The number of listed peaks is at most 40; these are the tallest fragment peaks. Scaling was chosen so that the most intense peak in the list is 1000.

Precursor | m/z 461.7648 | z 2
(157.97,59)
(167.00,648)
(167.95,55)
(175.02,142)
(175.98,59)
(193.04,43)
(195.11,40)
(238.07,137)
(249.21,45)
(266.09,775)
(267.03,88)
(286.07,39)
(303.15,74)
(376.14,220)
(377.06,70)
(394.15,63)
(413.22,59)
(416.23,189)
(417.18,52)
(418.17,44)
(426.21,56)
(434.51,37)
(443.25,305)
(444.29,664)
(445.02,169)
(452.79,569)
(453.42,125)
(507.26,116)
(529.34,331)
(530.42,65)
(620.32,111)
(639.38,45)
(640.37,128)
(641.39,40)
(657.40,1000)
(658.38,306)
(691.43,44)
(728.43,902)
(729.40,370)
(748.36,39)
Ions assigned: [(175.02, "y1 +R"), (303.15, "y3 +AG"), (416.23, "y4 +I"), (529.34, "y5 +I"), (657.40, "y6 +Q"), (728.43, "y7 +A"), (266.09, "b2 +H(+57.02)A"), (394.15, "b3 +Q"), (507.26, "b4 +I"), (620.32, "b5 +I"), (691.43, "b6 +A"), (748.36, "b7 +G"), (157.97, "y1-17"), (286.07, "y3-17"), (639.38, "y6-18"), (640.37, "y6-17"), (376.14, "b3-18"), (167.00, "a1"), (238.07, "a2"), (452.79, "parent-18^2+"), (417.18, "y4 isotope"), (530.42, "y5 isotope"), (641.39, "y6-17 isotope"), (658.38, "y6 isotope"), (729.40, "y7 isotope")]
Match: H(+57.02)AQIIAGR (75%); or (+57.02)-HAQIIAGR (15%)
Protein: Protein deacetylase HDAC6 (Hdac6, Q9Z2V5) | Observed mass: 921.515 Da

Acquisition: The sample originates from Mus musculus. FLAG immunopurification from whole cell extracts, SDS-PAGE with silver staining, shotgun LC-MS/MS on an LTQ Orbitrap. Sample details: strain: Neuro2A; material: cells; extract: FLAG immunoprecipitate. Digestion protease: trypsin. MS used: LTQ Orbitrap. Fragment m/z values are accurate only to about 0.5.